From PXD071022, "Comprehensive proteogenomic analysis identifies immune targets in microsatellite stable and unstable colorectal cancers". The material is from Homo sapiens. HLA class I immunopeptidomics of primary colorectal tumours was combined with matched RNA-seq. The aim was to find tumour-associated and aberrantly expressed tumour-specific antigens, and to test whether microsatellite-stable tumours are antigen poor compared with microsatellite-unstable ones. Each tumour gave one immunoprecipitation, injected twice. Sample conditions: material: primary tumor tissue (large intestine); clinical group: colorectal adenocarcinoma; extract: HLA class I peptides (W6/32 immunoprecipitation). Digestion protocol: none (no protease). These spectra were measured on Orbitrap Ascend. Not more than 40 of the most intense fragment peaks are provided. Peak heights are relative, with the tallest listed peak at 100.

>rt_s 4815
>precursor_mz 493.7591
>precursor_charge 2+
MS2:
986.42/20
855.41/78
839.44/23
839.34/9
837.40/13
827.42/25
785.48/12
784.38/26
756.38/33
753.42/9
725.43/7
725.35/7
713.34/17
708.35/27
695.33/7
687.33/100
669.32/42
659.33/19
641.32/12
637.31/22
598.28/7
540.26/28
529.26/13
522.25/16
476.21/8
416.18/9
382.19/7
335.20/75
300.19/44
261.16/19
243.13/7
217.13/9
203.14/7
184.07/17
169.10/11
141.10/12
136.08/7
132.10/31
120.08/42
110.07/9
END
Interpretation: FPFHSAPAL
Estimated confidence: almost certain, 98%
Formula: C49H67N11O11; Explained intensity: 68%; Bond coverage: 5 of 8; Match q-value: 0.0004; Observed mass: 985.504 Da; Order not fixed by the main ion series: P2-H4, S5-A6
Fragment annotation: 132.10 -> y1; 203.14 -> y2; 300.19 -> y3; 839.44 -> y8; 529.26 -> b4; 687.33 -> b6; 784.38 -> b7; 855.41 -> b8; 598.28 -> b5-H2O; 669.32 -> b6-H2O; 837.40 -> b8-H2O; 217.13 -> a2; 659.33 -> a6; 756.38 -> a7; 827.42 -> a8; 141.10 -> int. AP-CO; 169.10 -> int. AP; 382.19 -> int. PFH; 540.26 -> int. PFHSA; 637.31 -> int. PFHSAP; 110.07 -> H immonium; 120.08 -> F immonium